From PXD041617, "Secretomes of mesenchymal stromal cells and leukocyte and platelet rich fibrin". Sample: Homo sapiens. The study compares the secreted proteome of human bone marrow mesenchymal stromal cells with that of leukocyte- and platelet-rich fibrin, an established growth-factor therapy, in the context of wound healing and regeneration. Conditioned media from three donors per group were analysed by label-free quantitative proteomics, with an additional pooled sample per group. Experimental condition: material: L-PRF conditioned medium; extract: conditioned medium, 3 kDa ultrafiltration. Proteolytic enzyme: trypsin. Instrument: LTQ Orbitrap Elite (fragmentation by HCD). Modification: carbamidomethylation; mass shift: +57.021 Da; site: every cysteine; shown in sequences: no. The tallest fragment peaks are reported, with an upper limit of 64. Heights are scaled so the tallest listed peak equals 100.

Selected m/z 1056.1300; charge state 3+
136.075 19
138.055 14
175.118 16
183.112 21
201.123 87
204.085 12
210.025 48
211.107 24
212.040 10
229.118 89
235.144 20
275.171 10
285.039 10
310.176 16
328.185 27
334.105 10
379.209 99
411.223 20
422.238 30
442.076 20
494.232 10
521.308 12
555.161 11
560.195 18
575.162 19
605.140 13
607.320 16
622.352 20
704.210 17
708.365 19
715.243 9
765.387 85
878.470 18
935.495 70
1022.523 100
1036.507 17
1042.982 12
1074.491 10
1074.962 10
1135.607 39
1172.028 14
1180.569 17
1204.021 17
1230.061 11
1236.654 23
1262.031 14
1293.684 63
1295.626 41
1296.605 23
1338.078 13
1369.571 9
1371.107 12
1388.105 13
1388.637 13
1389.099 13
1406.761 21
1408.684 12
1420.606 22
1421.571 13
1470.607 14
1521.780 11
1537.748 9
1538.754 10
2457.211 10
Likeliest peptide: EVVTSEDGSDCPEAM[Oxidation]DLGTLSGIGTLDGFR and a sodium ion in place of a proton (+21.982 Da), position not fixed by the fragments
How sure: very likely
Runners-up: EVVTSEDGSDCP[Oxidation]EAMDLGTLSGIGTLDGFR with a sodium ion in place of a proton (+21.982 Da) (unlocalised) (long shot)
Observed mass: 3165.368 Da
Ions assigned under the best match: 1022.52: y10, 379.21: y3, 229.12: b2, 201.12: a2, 765.39: y7, 935.50: y9, 1293.68: y13, 1135.61: y11, 328.19: b3, 211.11: b2-H2O, 1236.65: y12, 1406.76: y14, 411.22: b4-H2O, 708.37: y6, 878.47: y8, 1204.02: y23^2+, 175.12: y1, 310.18: b3-H2O, 607.32: y5, 1172.03: y23-CH4SO^2+, 1521.78: y15, 334.11: int. AM[Oxidation]D, 1074.49: y20^2+, 494.23: y4, 1369.57: y26^2+